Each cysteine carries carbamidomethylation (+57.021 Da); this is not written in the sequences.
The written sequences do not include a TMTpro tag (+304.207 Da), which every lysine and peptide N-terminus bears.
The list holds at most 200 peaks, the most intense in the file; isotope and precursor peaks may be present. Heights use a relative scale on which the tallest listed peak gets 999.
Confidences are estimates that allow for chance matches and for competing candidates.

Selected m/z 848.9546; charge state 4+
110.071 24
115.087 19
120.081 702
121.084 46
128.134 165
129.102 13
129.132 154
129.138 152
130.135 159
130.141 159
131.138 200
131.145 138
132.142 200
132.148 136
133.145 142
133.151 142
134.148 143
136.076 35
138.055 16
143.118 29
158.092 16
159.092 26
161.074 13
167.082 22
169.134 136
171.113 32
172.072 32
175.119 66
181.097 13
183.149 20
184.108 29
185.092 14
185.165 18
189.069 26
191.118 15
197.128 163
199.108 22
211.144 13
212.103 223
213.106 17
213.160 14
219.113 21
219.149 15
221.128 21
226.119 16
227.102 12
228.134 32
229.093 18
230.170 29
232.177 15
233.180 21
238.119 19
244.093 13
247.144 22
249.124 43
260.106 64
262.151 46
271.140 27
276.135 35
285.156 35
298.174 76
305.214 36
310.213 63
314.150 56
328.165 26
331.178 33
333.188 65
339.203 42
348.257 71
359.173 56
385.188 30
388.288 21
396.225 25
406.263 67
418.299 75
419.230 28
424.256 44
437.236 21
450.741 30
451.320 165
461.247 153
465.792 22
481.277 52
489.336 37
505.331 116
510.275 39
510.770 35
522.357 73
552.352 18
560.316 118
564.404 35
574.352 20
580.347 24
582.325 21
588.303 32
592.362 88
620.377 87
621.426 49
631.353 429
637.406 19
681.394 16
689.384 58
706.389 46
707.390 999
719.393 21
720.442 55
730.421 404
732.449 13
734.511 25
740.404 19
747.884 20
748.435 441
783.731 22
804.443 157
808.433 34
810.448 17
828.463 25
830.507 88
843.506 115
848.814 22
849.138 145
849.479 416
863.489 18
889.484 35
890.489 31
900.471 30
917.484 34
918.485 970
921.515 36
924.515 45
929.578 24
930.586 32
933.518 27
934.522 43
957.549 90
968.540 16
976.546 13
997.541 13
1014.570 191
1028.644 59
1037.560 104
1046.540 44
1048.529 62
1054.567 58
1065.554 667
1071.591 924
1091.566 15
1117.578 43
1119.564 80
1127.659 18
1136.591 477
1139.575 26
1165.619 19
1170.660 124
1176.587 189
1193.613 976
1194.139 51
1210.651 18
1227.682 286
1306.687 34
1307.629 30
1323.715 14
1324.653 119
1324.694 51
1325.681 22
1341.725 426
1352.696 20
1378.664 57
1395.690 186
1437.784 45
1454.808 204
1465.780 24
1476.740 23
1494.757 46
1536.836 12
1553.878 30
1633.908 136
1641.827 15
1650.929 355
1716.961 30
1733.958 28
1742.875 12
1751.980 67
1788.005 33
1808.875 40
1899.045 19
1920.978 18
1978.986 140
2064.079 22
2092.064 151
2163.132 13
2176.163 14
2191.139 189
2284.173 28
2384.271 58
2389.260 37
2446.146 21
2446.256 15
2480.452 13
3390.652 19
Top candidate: TVSDPNFAGMAVFTPVINGVGGNLVAVQASR
Estimated probability: 0.99
Chemical formula: C144[13C]7H243N39[15N]2O45S | Source protein: Solute carrier family 41 member (Slc41a1, A0ABK0LGX5)
Fragment ions:
175.119  y(1)
262.151  y(2)
333.188  y(3)
461.247  y(4)
560.316  y(5)
631.353  y(6)
730.421  y(7)
843.506  y(8)
957.549  y(9)
1014.570  y(10)
1071.591  y(11)
1170.660  y(12)
1227.682  y(13)
1341.725  y(14)
1454.808  y(15)
1553.878  y(16)
1650.929  y(17)
1751.980  y(18)
1899.045  y(19)
406.263  b(1)
505.331  b(2)
592.362  b(3)
707.390  b(4)
804.443  b(5)
918.485  b(6)
1065.554  b(7)
1136.591  b(8)
1193.613  b(9)
1324.653  b(10)
1395.690  b(11)
1494.757  b(12)
1641.827  b(13)
1742.875  b(14)
158.092  y(1)-NH3
997.541  y(10)-NH3
1054.567  y(11)-NH3
1210.651  y(13)-NH3
1323.715  y(14)-H2O
1324.694  y(14)-NH3
1437.784  y(15)-NH3
719.393  y(15)-NH3++
1633.908  y(17)-NH3
1733.958  y(18)-H2O
574.352  b(3)-H2O
689.384  b(4)-H2O
900.471  b(6)-H2O
1048.529  b(7)-NH3
1119.564  b(8)-NH3
1176.587  b(9)-NH3
1307.629  b(10)-NH3
1378.664  b(11)-NH3
1476.740  b(12)-H2O
1920.978  b(16)-H2O
890.489  a(6)
1037.560  a(7)
1165.619  a(9)
143.118  internal-AV-CO
161.074  internal-GM-CO
169.134  internal-PV-CO
171.113  internal-AV
172.072  internal-NG
181.097  internal-TP-H2O
184.108  internal-PN-CO
185.165  internal-VI-CO
189.069  internal-GM
191.118  internal-FA-CO
197.128  internal-PV
199.108  internal-TP
212.103  internal-PN
213.160  internal-VI
219.113  internal-FA
219.149  internal-VF-CO
221.128  internal-FT-CO
228.134  internal-IN
229.093  internal-GGN
247.144  internal-VF
249.124  internal-FT
260.106  internal-AGM
271.140  internal-NGV
276.135  internal-FAG
285.156  internal-ING
298.174  internal-TPV
310.213  internal-PVI
359.173  internal-PNF
419.230  internal-AVFT
424.256  internal-PVIN
481.277  internal-PVING
580.347  internal-PVINGV
120.081  imm F
305.214  whole tag
128.134  tag reporter
129.132  tag reporter
129.138  tag reporter
130.135  tag reporter
130.141  tag reporter
131.138  tag reporter
131.145  tag reporter
132.142  tag reporter
132.148  tag reporter
133.145  tag reporter
133.151  tag reporter
134.148  tag reporter
121.084  imm F isotope
213.106  internal-PN isotope

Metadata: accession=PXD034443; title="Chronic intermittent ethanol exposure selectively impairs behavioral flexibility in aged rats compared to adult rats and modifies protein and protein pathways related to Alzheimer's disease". The sample was obtained from Rattus norvegicus. Young adult (8 weeks) and aged (70 weeks) rats received ethanol or water by gavage every other day ten times, then were tested for spatial memory and behavioral flexibility. Hippocampal proteomes and phosphoproteomes were compared between ethanol- and water-treated rats within each age group using TMTpro multiplexing, with one plex per age group fractionated into many runs. Sample details: material: hippocampus; time: aged (70 weeks old at start); tmt mix: ethanol gavage and water gavage rats; fraction: 15. Digest: trypsin. The experiment used Q Exactive HF as its mass spectrometer.